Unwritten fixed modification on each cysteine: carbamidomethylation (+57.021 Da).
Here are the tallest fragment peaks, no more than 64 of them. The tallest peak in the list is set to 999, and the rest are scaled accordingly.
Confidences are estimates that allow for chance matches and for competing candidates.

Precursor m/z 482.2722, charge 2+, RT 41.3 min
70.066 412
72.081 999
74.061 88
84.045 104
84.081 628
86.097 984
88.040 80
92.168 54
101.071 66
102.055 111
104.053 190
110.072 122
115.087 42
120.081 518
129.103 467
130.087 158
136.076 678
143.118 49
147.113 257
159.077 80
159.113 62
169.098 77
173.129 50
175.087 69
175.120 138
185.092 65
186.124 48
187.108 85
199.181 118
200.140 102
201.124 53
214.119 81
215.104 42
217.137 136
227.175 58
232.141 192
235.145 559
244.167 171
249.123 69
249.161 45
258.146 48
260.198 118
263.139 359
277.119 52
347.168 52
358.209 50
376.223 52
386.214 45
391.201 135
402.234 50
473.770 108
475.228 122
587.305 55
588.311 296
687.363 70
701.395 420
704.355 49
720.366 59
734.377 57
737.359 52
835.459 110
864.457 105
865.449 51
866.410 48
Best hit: VYLLQDGR, 99%
Elemental formula: C43H70N12O13
Calculated mass: 962.5185 Da
Bonds covered: 7 of 7
Precursor neutral mass: 962.530 Da
Annotated peaks: 72.081 [Imm-V], 84.045 [Imm-Q-NH3], 86.097 [Imm-L/I], 88.040 [Imm-D], 101.071 [Imm-Q], 136.076 [Imm-Y], 175.120 [y1], 199.181 [LL-CO internal], 227.175 [LL internal], 232.141 [y2], 235.145 [a2], 263.139 [b2], 347.168 [y3], 358.209 [b3-H2O], 376.223 [b3], 475.228 [y4], 588.311 [y5], 701.395 [y6], 864.457 [y7]

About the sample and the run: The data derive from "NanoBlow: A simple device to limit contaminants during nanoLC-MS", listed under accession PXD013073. The sample analysed here came from Mus musculus. Digestion protease: trypsin. Run on Q Exactive, fragmented with HCD.